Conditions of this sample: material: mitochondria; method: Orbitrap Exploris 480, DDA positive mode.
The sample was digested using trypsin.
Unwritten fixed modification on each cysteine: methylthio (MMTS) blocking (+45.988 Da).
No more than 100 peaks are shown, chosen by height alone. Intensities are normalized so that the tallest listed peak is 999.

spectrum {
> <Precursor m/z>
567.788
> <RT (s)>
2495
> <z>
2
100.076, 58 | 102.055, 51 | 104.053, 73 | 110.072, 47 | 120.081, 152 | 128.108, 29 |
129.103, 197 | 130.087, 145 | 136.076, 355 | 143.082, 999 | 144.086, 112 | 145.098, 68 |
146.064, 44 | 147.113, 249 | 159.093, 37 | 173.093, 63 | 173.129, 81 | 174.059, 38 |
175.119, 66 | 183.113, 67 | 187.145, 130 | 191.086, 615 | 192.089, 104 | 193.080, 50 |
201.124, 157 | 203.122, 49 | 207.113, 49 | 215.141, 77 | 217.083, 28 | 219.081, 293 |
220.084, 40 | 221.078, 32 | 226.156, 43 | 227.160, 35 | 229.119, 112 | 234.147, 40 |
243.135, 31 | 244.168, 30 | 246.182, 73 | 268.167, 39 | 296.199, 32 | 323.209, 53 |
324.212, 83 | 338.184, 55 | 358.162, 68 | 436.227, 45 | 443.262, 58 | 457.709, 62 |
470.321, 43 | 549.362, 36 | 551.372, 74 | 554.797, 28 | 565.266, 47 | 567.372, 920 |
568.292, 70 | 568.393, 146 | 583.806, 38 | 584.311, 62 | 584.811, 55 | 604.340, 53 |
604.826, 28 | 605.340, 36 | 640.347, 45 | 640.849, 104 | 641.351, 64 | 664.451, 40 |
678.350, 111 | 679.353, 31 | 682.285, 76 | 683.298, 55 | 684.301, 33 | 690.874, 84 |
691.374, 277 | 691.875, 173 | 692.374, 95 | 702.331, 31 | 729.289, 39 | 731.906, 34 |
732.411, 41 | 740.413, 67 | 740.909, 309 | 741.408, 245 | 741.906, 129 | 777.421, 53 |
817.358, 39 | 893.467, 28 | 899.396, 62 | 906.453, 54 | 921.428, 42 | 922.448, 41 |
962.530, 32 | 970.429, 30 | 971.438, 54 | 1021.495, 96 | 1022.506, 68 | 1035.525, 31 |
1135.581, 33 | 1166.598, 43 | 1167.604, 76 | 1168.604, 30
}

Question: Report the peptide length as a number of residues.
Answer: 10 amino acid residues.

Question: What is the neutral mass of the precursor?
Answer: 1133.561 Da, obtained as 2 × (m/z − 1.00728).

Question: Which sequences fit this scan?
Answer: LDEVIEAMSK
Match probability: 99%

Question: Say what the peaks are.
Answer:
  147.113 y1+ +K
  234.147 y2+ +S
  436.227 y4+ +AM
  565.266 y5+ +E
  678.350 y6+ +I
  777.421 y7+ +V
  906.453 y8+ +E
  1021.495 y9+ +D
  229.119 b2+ +LD
  358.162 b3+ +E
  129.103 y1-H2O+
  130.087 y1-NH3+
  201.124 a2+
  102.055 imm E
  104.053 imm M
  679.353 y6+ isotope
  1022.506 y9+ isotope

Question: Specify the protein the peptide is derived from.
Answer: Peptide chain release factor 1, mitochondrial (MRF1, P30775), residues 390 to 399.

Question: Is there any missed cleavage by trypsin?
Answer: None.

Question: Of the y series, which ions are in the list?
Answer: y1, y2, y4, y5, y6, y7, y8 and y9.

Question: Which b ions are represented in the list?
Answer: b2 and b3.